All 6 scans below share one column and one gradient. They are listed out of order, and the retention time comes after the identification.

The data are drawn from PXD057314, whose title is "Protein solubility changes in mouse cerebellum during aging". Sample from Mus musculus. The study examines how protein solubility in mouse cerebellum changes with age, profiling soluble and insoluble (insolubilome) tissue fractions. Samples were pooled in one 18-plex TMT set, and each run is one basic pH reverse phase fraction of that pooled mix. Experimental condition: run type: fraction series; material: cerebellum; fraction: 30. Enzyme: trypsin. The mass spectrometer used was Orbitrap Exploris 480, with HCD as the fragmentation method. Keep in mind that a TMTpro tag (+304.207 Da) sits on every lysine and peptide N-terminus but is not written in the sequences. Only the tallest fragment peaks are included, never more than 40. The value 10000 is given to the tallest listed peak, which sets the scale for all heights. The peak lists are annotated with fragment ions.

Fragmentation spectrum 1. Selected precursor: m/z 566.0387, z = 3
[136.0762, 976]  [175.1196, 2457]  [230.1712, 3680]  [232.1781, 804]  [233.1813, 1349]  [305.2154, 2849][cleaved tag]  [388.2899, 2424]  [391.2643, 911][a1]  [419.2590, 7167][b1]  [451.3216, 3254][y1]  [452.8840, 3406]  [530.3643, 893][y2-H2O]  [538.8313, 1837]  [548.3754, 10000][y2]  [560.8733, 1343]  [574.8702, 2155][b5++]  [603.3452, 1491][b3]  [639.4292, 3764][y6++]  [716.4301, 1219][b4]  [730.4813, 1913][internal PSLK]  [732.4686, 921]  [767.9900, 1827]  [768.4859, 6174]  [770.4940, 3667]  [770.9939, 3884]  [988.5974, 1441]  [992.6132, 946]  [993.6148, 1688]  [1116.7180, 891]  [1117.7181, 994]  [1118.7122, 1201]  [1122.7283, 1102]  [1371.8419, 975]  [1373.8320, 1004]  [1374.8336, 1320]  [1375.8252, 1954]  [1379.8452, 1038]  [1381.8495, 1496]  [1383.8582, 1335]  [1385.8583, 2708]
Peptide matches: {"NPSLKPK": "confident, 99%"}
RT (min): 54.7

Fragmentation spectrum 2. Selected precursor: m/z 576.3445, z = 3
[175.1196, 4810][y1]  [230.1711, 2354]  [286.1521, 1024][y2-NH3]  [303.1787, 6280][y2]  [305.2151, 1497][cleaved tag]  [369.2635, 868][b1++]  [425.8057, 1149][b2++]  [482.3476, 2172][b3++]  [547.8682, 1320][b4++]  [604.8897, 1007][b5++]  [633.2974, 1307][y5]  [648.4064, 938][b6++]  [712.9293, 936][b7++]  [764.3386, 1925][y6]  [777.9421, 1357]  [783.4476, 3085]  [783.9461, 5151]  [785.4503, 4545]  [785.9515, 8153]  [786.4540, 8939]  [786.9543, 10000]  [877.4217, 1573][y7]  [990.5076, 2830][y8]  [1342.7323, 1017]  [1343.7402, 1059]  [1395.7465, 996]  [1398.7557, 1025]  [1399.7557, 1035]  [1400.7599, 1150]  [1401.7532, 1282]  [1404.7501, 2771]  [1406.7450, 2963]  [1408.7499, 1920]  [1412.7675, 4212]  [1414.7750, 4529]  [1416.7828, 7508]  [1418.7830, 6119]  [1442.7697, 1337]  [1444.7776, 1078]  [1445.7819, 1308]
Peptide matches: {"KLLMNSEQR": "confident, 99%"}
RT (min): 58.4

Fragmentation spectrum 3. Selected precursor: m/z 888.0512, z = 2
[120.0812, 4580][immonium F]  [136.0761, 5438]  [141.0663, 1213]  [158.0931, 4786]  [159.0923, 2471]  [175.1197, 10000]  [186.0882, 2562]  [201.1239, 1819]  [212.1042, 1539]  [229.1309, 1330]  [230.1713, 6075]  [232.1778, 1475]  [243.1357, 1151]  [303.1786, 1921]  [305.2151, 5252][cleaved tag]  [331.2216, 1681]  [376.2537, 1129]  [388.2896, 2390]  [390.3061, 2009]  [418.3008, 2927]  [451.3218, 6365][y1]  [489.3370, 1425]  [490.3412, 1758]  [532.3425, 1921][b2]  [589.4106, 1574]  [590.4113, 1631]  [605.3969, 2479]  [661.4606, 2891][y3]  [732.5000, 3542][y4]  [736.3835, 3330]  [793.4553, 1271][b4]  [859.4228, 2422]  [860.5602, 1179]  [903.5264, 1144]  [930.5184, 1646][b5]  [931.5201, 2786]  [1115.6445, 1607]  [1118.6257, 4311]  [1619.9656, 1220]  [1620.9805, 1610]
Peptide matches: {"VQFNHIAPLK": "confident, 99%"}
RT (min): 89.4

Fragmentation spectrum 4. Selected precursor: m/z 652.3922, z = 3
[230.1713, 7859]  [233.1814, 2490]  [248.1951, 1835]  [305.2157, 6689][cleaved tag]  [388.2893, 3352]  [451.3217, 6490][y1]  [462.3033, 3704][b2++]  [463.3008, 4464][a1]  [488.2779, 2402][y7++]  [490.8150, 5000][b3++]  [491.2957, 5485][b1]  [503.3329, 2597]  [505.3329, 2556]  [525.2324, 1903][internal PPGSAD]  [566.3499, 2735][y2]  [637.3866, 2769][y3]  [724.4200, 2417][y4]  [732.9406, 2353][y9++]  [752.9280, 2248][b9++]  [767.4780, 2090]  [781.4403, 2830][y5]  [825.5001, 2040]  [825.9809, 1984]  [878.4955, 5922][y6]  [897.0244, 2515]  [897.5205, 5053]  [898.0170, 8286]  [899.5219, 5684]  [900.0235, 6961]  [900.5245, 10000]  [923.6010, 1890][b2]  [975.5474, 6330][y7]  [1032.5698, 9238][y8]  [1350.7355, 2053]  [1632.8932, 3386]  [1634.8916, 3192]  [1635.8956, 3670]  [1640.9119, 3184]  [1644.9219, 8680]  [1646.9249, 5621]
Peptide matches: {"WKGPPGSADK": "confident, 99%"}
RT (min): 65.6

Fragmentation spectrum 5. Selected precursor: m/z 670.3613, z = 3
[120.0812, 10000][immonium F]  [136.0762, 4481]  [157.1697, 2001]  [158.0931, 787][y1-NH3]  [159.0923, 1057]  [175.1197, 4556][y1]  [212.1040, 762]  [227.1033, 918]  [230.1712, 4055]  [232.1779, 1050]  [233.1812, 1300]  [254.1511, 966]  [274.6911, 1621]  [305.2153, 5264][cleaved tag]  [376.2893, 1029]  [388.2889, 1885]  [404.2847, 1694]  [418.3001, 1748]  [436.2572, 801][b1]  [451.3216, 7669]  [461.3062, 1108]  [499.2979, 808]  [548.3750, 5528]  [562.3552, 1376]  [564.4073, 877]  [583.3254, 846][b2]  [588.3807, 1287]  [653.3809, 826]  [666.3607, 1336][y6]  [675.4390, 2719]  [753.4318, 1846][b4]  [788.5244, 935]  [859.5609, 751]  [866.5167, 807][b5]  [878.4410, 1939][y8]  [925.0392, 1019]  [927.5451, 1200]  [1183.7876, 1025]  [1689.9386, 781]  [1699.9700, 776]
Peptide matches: {"MFLGIQHPDSAVSFR": "confident, 99%"}
RT (min): 90.6

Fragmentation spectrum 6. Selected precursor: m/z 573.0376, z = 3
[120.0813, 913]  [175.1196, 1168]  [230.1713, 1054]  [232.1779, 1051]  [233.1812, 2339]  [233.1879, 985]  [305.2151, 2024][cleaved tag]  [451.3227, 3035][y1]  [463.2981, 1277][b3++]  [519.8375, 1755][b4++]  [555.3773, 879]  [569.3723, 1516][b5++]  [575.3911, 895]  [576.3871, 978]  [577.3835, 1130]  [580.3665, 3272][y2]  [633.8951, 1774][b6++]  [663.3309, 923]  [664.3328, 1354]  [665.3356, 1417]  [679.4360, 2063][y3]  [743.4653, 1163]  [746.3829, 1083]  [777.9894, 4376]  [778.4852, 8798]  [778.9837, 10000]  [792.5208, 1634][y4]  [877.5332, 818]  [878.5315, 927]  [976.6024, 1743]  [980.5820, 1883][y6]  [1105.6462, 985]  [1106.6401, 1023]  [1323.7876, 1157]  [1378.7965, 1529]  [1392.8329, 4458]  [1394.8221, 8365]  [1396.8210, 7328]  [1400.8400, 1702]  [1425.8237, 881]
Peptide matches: {"KGMLVEK": "confident, 99%"}
RT (min): 74.3